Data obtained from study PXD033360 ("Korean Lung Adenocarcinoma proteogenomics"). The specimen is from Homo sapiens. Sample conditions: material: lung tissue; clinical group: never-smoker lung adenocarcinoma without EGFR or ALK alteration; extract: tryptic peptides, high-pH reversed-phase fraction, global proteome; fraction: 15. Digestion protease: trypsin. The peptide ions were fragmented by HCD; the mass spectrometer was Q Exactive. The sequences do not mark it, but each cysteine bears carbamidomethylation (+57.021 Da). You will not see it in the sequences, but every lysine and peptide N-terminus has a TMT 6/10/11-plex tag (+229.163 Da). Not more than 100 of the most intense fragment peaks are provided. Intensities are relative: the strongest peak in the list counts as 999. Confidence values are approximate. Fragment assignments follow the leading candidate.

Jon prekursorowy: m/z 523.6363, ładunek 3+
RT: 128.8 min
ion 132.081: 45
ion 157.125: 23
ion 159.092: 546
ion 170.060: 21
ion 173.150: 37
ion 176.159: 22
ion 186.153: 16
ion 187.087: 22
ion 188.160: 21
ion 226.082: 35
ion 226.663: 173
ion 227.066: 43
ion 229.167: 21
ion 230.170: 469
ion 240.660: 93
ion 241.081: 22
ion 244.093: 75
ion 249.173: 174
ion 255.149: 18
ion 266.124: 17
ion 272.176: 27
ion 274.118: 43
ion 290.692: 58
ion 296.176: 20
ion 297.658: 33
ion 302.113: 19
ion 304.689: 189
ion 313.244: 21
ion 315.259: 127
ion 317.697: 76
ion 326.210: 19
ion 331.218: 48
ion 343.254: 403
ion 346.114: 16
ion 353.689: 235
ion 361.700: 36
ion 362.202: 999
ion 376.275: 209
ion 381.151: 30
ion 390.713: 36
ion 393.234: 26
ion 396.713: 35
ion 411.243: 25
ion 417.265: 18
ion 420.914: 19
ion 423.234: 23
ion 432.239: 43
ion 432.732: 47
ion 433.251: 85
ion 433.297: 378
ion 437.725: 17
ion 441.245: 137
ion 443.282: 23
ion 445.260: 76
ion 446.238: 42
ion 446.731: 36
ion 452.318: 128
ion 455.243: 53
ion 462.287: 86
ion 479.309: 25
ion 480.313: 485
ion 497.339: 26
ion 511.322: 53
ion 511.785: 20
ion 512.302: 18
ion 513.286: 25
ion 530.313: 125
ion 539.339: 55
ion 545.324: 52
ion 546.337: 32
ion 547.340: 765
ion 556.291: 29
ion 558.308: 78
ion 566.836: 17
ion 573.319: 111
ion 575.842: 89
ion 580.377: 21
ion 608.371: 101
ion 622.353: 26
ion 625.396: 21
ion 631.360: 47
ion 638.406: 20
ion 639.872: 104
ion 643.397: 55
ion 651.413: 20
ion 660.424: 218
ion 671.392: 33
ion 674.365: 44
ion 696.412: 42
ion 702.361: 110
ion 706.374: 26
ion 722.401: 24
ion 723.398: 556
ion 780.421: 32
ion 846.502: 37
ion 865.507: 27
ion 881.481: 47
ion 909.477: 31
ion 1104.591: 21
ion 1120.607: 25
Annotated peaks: 376.28 [y1], 433.30 [y2], 547.34 [y3], 660.42 [y4], 846.50 [y5], 343.25 [b1], 480.31 [b2], 240.66 [b2++], 608.37 [b3], 304.69 [b3++], 723.40 [b4], 362.20 [b4++], 909.48 [b5], 455.24 [b5++], 511.79 [b6++], 530.31 [y3-NH3], 643.40 [y4-NH3], 296.18 [b3-NH3++], 706.37 [b4-NH3], 353.69 [b4-NH3++], 446.24 [b5-H2O++], 446.73 [b5-NH3++], 315.26 [a1], 452.32 [a2], 580.38 [a3], 881.48 [a5], 244.09 [QD internal], 266.12 [HQ internal], 274.12 [DW-CO internal], 302.11 [DW internal], 381.15 [HQD internal], 159.09 [imm W], 230.17 [tag ion]
Peptide candidates:
* LHQDWLNGK (99%)
PTMs: only the fixed ones; Molecular formula: C66[13C]8H115N17[15N]2O18; Theoretical neutral mass: 1567.8877 Da; Mass error: -0.4 ppm; Share of listed intensity explained: 69%; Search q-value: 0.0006; Order not shown by the fragments: none